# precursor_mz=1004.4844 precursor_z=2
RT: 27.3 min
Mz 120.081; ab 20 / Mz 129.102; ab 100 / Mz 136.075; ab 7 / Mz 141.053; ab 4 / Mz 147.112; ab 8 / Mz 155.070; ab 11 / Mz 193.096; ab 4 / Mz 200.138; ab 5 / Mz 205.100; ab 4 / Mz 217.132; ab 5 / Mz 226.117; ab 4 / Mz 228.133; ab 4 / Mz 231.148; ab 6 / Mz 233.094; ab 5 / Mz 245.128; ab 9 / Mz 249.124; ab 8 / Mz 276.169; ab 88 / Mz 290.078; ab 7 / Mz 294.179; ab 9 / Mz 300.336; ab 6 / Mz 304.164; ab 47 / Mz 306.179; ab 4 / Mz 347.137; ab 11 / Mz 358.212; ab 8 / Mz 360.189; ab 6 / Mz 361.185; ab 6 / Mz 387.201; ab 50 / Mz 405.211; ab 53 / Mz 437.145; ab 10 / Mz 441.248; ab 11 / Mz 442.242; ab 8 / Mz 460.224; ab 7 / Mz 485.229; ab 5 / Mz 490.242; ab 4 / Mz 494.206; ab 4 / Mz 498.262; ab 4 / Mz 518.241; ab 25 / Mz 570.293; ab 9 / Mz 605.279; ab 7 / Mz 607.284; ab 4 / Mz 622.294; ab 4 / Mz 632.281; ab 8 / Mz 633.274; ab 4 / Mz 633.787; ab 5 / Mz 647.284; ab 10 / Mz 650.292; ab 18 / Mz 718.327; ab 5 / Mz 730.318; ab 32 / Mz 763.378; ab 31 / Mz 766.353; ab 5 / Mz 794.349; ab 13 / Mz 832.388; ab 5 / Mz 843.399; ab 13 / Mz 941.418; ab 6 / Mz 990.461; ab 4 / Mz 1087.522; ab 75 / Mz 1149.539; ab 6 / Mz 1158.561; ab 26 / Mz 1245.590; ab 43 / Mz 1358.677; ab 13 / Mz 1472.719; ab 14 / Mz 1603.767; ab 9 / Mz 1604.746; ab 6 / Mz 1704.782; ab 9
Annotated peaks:
* 129.102 = a(1)
* 276.169 = a(2)
* 1087.522 = y(8)
* 405.211 = b(3)
* 387.201 = b(3)-H2O
* 304.164 = b(2)
* 1245.590 = y(10)
* 730.318 = y(5)
* 763.378 = b(6)
* 1158.561 = y(9)
* 518.241 = b(4)-H2O
* 120.081 = Imm-F
* 650.292 = b(5)
* 1472.719 = y(12)
* 794.349 = PFIC(cam)EF internal
* 843.399 = y(6)
* 1358.677 = y(11)
* 347.137 = TMN internal
* 441.248 = y(3)
* 437.145 = C(cam)EF internal
* 647.284 = PFIC(cam)E internal
* 245.128 = PF internal
* 1603.767 = y(13)
* 570.293 = y(4)
* 294.179 = y(2)
* 632.281 = b(5)-H2O
* 249.124 = FT internal
* 358.212 = PFI internal
* 147.112 = y(1)
* 290.078 = C(cam)E internal
* 233.094 = TM internal
* 200.138 = NL-CO internal
* 217.132 = PF-CO internal
* 633.274 = b(5)-NH3
* 228.133 = NL internal
* 205.100 = TM-CO internal
* 494.206 = FTMN internal
* 990.461 = y(7)
Leading candidate: (cam)-VFTMNLSAPFIC(cam)EFFK
Probability: 0.70
Precursor neutral mass: 2006.954 Da

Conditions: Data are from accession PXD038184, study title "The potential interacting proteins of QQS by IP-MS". The origin of the sample is Arabidopsis thaliana. Sample details: material: anthers; time: flower stage 12-15; extract: immunoprecipitate. Proteins were digested with trypsin. Fragment spectra were generated by HCD and measured on LTQ.